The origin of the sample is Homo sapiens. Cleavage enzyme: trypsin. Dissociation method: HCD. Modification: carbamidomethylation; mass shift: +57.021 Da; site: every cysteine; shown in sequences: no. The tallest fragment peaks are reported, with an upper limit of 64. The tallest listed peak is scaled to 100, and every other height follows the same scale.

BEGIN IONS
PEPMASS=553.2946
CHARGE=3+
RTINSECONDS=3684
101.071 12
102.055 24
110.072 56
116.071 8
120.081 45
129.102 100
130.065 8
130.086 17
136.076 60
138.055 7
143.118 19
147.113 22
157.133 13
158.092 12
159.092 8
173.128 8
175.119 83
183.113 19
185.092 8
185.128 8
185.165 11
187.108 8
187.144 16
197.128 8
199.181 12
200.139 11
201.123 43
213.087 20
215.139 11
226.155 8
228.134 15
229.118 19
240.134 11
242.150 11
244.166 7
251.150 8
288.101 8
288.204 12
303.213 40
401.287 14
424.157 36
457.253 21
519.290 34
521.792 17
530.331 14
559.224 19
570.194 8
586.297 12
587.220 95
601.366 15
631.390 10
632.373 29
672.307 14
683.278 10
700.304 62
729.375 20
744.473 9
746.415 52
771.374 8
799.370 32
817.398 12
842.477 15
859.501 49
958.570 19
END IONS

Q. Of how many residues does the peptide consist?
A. 14 amino acid residues.

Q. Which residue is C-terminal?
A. R = arginine.

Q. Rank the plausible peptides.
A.
1. HGDNYLVLNLSEKR 99%

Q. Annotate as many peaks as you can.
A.
b5	587.220
y1	175.119
b6	700.304
imm. Y	136.076
imm. H	110.072
y6	746.415
y7	859.501
LS internal	201.123
y2	303.213
b4	424.157
y4	519.290
b7	799.370
y5	632.373
imm. E	102.055
a5	559.224
LS-18 internal	183.113
y8	958.570
LN internal	228.134
y7-17	842.477
a6	672.307
y1-17	158.092
LN-28 internal	200.139
b6-17	683.278
LS-28 internal	173.128
a7	771.374
b5-17	570.194

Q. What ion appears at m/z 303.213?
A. Ion y2 is the peak at m/z 303.213: the last 2 residues (KR), charge 1+.

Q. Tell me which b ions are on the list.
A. b4, b5, b6 and b7.

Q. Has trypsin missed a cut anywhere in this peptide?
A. Missed sites: 1, after K13.